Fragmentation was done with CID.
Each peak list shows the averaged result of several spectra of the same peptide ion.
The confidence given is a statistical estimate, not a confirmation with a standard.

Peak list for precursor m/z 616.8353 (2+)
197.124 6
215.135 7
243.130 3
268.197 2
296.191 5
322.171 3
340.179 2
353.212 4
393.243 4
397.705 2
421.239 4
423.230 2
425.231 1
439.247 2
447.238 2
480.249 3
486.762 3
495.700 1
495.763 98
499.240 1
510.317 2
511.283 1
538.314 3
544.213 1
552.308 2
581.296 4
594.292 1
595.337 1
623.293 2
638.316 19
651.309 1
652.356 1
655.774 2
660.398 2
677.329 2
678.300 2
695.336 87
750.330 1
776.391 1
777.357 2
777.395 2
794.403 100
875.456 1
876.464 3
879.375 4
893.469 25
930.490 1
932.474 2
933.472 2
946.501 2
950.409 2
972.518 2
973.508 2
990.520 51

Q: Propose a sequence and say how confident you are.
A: EIPVVGGTGTFR (confidence 0.99)

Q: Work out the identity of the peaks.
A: 197.124: internal PV; 215.135: a2; 243.130: b2; 296.191: internal PVV; 322.171: b3-H2O; 340.179: b3; 353.212: internal PVVG; 397.705: y8++; 421.239: b4-H2O; 423.230: y3; 439.247: b4; 447.238: y9++; 480.249: y4; 486.762: y10-H2O++; 495.763: y10++; 510.317: a5; 511.283: internal PVVGGT; 538.314: b5; 552.308: y11++; 581.296: y5; 595.337: b6; 638.316: y6; 652.356: b7; 677.329: y7-H2O; 695.336: y7; 776.391: y8-H2O; 794.403: y8; 875.456: y9-H2O; 893.469: y9; 972.518: y10-H2O; 973.508: y10-H2O 13C; 990.520: y10

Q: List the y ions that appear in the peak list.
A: y3, y4, y5, y6, y7, y8, y9, y10 and y11.

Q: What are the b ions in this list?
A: b2, b3, b4, b5, b6 and b7.